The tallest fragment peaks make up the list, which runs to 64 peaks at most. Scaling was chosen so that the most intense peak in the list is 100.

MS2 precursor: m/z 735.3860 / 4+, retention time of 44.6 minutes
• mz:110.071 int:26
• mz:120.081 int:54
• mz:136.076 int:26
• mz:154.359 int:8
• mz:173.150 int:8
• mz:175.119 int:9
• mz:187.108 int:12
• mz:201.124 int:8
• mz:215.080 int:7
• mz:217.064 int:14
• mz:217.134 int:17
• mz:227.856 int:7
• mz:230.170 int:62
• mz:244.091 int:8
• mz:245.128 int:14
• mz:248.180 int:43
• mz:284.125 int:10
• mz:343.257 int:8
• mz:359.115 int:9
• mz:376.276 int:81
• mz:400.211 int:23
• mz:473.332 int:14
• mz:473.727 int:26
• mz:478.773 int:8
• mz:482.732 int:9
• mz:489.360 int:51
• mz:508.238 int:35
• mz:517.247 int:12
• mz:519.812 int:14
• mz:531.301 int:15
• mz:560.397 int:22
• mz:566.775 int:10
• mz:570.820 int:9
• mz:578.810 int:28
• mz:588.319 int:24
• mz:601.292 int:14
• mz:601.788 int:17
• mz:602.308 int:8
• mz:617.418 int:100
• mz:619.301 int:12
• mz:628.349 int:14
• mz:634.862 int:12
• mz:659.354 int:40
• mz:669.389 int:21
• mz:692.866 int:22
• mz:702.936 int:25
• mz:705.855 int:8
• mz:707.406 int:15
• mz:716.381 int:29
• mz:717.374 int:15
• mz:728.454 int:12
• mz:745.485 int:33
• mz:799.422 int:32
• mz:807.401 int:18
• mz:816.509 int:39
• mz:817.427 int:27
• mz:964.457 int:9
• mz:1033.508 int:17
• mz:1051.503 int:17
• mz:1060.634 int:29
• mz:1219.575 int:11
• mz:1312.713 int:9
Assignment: [+229.1629]-VSN[+0.9840]GAGTM[+15.9949]SVSLVADENPFAQGALK[+229.1629] - good, 95%
PTMs: a TMT 6/10/11-plex tag on the N-terminus, deamidation on N3, oxidation on M8 and a TMT 6/10/11-plex tag on K25
Theoretical neutral mass: 2937.5159 Da
Precursor error: -0.4 ppm
Explained intensity: 56%
Cleavages seen: 14 of 24
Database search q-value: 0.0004
From protein: Gelsolin (GSN, P06396)
Location: 303-327
Taxon: Homo sapiens
Measured neutral mass: 2937.515 Da
Order not fixed by the main ion series: V1-N3, V10-N17, P18-F19
Peak identities:
| m/z | ion |
|---|---|
| 120.081 | imm. F |
| 187.108 | int SV |
| 201.124 | int SL |
| 217.134 | int PF-CO |
| 230.170 | tag ion |
| 244.091 | int EN |
| 245.128 | int PF |
| 376.276 | y1 |
| 489.360 | y2 |
| 531.301 | b3 |
| 560.397 | y3 |
| 588.319 | b4 |
| 617.418 | y4 |
| 659.354 | b5 |
| 716.381 | b6 |
| 728.454 | y5-NH3 |
| 745.485 | y5 |
| 799.422 | b7-H2O |
| 816.509 | y6 |
| 817.427 | b7 |
| 964.457 | b8 |
| 1051.503 | b9 |
| 1060.634 | y8 |
| 1219.575 | b11-H2O |

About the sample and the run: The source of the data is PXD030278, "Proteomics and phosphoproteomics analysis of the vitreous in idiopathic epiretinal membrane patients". Sample organism: Homo sapiens. Experimental condition: material: vitreous humor. The enzyme used for digestion was trypsin. Data were collected with HCD fragmentation on Orbitrap Exploris 480.